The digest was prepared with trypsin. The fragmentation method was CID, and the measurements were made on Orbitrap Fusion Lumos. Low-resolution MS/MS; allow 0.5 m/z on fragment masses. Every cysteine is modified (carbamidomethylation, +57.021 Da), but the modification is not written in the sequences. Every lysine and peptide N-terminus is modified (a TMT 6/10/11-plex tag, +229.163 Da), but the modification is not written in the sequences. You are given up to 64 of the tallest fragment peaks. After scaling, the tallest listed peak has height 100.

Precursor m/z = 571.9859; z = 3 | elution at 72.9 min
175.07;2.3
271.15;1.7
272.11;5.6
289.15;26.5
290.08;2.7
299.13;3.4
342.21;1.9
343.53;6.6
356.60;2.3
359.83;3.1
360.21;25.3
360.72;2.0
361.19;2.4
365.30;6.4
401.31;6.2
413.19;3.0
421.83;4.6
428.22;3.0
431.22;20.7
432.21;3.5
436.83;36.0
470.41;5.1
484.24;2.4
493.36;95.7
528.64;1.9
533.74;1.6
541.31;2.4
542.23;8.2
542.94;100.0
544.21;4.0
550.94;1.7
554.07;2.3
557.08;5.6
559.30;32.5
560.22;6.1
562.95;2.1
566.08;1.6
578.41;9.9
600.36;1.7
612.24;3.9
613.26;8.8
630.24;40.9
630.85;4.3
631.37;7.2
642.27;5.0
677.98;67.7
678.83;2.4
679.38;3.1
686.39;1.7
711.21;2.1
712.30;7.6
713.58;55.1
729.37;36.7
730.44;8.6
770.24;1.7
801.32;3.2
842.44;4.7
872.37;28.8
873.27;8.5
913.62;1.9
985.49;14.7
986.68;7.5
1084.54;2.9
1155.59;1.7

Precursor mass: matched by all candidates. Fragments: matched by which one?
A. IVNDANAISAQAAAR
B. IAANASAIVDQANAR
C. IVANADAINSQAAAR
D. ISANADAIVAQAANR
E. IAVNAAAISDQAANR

D, sequence ISANADAIVAQAANR. Count the b and y ions that match: 3 for A, 7 for B, 4 for C, 18 for D and 9 for E.

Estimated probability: 99%
Fragment ions: y1 at 175.07; y2-NH3 at 272.11; y2 at 289.15; y3 at 360.21; y7^2+ at 365.30; y8^2+ at 421.83; y4 at 431.22; y4 iso1 at 432.21; b7^2+ at 436.83; b8^2+ at 493.36; y5-NH3 at 542.23; b9^2+ at 542.94; y5 at 559.30; y5 iso1 at 560.22; b10^2+ at 578.41; y6-H2O at 612.24; y6-NH3 at 613.26; y6 at 630.24; b12^2+ at 677.98; b5 at 686.39; b13^2+ at 713.58; y7 at 729.37; y7 iso1 at 730.44; b6 at 801.32; y8 at 842.44; b7 at 872.37; b7 iso1 at 873.27; b8 at 985.49; b8 iso1 at 986.68; b9 at 1084.54; b10 at 1155.59